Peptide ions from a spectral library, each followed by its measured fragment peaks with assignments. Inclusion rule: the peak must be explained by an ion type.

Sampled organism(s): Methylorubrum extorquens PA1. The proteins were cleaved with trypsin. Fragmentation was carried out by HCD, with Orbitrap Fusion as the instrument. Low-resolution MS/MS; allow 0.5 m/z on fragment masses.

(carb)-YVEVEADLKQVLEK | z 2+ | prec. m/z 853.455
130.21 35 y1-NH3
136.13 44 Imm-Y
147.19 30 y1
179.09 74 a1
207.01 100 b1
276.19 32 y2
306.04 64 b2
389.18 34 y3
435.19 98 b3
436.18 35 b3 isotope
534.23 52 b4
587.12 27 y10++
636.54 94 y11++
701.13 54 y12++
744.65 65 y6
750.59 54 y13++
857.71 64 y7
972.73 44 y8
1043.55 69 y9
1172.82 71 y10
1271.80 70 y11
1400.81 58 y12
Match confidence: 90%